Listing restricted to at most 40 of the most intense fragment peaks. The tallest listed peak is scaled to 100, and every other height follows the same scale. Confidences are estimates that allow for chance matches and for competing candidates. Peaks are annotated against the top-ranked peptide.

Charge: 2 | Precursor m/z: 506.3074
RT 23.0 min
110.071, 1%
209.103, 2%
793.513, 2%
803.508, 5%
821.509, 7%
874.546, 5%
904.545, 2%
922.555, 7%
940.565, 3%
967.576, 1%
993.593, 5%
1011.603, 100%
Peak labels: 803.508 = y7+; 874.546 = y8+ +A; 209.103 = b2+ +HA; 821.509 = b7+; 922.555 = b8+ +T; 904.545 = b8-H2O+; 793.513 = a7+; 1011.603 = prec+; 110.071 = imm H
Peptide call: HAKRKTVTA (secure, 99%)
Calculated monoisotopic mass: 1010.5985 Da | Error: +1.7 ppm | Intensity explained: 93% | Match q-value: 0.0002 | Stretches of unproven order: K3-V7

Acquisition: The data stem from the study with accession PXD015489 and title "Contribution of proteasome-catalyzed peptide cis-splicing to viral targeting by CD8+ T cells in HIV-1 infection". organism=Homo sapiens. Experimental condition: strain: C8166; material: T cell line cells; treatment: HIV-1 IIIB infection; extract: HLA class I-bound peptides (W6/32 immunoprecipitation). Keep in mind that nobody digested this sample with a protease before measuring it. Spectra from Orbitrap Fusion Lumos.